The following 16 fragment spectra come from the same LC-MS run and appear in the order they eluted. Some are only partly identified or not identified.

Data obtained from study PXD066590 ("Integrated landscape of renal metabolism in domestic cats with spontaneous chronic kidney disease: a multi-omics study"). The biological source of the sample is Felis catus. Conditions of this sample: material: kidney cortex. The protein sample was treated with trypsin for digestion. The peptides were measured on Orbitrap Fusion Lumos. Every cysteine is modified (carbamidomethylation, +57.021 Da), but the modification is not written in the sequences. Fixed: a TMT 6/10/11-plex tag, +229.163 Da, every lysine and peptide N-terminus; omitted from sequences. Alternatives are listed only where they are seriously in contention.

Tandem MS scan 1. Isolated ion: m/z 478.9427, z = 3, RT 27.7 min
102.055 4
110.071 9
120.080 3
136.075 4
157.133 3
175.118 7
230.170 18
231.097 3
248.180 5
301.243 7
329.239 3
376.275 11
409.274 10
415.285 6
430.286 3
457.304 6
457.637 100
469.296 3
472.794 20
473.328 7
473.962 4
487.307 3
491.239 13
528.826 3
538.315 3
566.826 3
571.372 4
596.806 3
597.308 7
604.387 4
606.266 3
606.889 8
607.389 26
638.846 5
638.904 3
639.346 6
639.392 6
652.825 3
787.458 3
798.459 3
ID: unidentified

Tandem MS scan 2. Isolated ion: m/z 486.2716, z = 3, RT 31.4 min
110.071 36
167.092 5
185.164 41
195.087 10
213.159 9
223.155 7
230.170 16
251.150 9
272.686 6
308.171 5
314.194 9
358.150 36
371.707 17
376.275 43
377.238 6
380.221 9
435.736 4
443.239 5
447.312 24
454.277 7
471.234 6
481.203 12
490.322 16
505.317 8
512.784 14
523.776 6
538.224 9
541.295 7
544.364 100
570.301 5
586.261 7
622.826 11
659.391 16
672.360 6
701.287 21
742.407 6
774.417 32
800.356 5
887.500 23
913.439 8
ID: unassigned

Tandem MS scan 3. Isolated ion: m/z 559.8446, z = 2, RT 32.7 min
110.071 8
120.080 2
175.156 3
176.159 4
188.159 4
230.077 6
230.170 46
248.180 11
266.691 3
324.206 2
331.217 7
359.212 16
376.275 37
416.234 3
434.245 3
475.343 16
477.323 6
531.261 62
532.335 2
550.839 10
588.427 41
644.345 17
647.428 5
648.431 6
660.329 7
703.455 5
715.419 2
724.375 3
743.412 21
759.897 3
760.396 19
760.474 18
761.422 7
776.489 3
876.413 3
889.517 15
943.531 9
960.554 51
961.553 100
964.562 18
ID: no peptide assigned

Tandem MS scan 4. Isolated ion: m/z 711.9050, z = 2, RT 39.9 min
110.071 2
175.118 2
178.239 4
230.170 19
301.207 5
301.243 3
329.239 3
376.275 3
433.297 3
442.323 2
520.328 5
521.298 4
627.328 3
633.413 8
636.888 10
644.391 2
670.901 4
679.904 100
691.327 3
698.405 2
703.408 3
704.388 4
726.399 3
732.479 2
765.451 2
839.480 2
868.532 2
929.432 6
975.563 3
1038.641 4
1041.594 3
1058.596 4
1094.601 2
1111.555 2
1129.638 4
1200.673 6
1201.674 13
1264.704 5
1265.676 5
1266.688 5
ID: no confident match

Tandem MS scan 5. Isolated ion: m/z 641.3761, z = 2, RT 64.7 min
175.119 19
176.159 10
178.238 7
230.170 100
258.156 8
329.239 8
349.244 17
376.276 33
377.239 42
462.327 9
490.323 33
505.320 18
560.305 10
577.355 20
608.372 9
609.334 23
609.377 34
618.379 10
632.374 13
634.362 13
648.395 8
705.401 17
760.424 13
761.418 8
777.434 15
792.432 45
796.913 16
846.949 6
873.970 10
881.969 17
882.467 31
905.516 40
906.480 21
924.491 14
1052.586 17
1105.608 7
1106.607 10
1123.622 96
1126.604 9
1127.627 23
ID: YLAAEEK
Reliability: weak
What each peak is: 230.17 [cleaved tag], 376.28 [y1], 505.32 [y2], 577.36 [b3], 632.37 [precursor-H2O 2+], 634.36 [y3], 648.40 [b4], 705.40 [y4], 777.43 [b5], 906.48 [b6]

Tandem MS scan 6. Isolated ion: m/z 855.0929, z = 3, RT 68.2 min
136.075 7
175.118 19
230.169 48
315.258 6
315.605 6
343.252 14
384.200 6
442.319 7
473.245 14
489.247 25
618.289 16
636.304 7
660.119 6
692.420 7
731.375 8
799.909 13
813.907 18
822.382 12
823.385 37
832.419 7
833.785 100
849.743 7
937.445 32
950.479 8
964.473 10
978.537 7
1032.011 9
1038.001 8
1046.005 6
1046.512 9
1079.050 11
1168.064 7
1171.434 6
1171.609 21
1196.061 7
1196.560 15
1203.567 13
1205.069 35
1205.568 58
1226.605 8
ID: none found

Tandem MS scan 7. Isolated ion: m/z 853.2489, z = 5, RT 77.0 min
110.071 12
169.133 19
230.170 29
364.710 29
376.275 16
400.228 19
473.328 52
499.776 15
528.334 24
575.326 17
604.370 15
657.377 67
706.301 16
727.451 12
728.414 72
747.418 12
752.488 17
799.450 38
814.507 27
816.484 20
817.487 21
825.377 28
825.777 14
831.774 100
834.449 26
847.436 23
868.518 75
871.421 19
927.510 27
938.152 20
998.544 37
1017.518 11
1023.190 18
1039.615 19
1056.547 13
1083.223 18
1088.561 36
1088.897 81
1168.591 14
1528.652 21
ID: none found

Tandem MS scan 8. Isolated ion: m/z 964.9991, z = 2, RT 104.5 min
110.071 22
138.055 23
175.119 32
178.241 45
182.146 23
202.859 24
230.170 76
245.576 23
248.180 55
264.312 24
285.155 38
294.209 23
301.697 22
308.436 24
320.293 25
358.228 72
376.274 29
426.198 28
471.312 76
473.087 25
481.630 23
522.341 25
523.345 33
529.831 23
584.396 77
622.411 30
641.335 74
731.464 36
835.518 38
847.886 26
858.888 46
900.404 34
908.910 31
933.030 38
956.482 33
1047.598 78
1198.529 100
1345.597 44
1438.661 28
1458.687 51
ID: QLLFPSEEDSGAGPPR
Reliability: strong
What each peak is: 175.12 [y1], 230.17 [cleaved tag], 358.23 [b1], 471.31 [b2], 584.40 [b3], 641.34 [y7], 731.46 [b4], 956.48 [precursor-NH3 2+], 1198.53 [y12], 1345.60 [y13], 1458.69 [y14]

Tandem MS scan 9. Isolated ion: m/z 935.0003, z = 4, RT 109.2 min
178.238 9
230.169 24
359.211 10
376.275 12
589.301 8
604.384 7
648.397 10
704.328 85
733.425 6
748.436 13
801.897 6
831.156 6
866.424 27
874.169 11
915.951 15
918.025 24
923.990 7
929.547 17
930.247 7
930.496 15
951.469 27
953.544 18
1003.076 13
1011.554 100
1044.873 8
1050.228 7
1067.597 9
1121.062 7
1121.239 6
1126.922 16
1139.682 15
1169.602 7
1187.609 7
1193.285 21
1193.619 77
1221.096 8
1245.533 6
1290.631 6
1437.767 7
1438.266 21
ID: unknown
Several fragments fit a peptide of similar m/z: ETEDPEGEEKEVAPLEAERPLPVEVEK/4 at m/z 934.75, with 376.28 [y1], 589.30 [b3], 604.38 [y3], 704.33 [b4], 733.43 [y4], 929.55 [y6], 1139.68 [y8], 1245.53 [b9]

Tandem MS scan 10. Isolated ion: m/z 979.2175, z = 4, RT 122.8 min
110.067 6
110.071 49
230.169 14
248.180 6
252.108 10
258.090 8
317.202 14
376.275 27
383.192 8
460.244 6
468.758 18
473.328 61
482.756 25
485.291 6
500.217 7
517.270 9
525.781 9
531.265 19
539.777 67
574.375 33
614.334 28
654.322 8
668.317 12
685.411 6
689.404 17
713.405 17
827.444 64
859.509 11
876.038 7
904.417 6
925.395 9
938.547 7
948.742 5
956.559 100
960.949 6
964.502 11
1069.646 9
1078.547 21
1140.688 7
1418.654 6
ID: unknown

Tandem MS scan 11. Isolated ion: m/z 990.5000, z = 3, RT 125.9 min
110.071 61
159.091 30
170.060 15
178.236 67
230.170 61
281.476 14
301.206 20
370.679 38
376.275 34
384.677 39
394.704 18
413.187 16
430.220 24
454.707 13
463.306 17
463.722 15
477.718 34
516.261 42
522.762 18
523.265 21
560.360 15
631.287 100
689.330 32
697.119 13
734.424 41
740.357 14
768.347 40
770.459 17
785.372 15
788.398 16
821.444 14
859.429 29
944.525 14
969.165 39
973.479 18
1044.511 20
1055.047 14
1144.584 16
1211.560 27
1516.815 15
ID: no reliable match

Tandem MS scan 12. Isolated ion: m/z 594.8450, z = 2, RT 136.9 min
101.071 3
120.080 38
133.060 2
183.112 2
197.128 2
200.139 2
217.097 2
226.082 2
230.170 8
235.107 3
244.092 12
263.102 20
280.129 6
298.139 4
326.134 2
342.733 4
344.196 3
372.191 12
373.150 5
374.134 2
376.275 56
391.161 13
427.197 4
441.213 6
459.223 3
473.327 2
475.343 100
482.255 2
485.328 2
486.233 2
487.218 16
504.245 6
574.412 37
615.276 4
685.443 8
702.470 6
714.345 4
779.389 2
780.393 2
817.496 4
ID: unassigned

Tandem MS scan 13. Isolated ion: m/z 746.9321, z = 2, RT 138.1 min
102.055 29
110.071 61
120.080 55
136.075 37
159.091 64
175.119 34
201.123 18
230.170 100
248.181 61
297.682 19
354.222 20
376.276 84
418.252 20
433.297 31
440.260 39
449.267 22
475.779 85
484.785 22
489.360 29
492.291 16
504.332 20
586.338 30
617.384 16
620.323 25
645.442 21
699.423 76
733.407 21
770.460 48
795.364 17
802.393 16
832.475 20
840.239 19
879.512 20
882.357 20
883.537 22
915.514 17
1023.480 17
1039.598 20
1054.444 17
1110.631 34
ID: no confident match

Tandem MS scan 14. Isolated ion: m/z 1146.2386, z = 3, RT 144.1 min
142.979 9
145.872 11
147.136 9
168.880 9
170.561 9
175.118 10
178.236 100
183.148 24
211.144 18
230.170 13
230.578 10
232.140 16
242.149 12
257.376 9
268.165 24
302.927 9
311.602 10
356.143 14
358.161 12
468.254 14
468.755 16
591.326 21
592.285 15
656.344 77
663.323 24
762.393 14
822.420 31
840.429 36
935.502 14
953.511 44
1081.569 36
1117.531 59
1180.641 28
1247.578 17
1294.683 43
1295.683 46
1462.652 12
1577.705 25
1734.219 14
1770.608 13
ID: APEEPSIQVNPLGISVNSEEPEEVATCVGR
Reliability: strong
What each peak is: 175.12 [y1], 183.15 [int. PL-CO], 211.14 [int. PL], 230.17 [cleaved tag], 232.14 [y2], 242.15 [int. IQ], 268.17 [int. PLG], 356.14 [int. PEE], 358.16 [int. EEV], 592.29 [y5], 656.34 [b4], 663.32 [y6], 762.39 [y7], 822.42 [b6-H2O], 840.43 [b6], 935.50 [b7-H2O], 953.51 [b7], 1081.57 [b8], 1117.53 [y10], 1180.64 [b9], 1294.68 [b10], 1295.68 [b10 M+1], 1462.65 [y13]

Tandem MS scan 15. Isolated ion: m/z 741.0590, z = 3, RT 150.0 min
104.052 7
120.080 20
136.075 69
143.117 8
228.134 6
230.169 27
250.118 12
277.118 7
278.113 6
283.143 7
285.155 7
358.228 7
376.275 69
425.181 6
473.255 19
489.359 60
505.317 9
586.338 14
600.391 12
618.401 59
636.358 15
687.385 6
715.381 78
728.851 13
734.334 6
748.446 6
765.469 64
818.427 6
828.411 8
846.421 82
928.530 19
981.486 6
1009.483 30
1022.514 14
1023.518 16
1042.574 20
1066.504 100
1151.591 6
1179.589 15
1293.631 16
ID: no reliable match

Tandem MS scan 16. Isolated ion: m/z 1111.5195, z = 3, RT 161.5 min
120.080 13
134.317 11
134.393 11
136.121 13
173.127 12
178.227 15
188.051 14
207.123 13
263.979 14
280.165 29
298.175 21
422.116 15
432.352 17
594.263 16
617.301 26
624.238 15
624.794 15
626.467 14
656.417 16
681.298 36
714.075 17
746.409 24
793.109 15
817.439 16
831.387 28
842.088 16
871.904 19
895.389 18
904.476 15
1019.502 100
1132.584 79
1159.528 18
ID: LMSANASDLPLSIECFMNDVDVSGTM(+15.99)NR
Reliability: strong
What each peak is: 120.08 [immonium F], 280.17 [int. PLS-H2O], 298.18 [int. PLS], 594.26 [y5], 617.30 [y6-CH4SO], 681.30 [y6], 746.41 [b5], 817.44 [b6], 895.39 [y8], 904.48 [b7], 1019.50 [b8], 1132.58 [b9], 1159.53 [y11-CH4SO]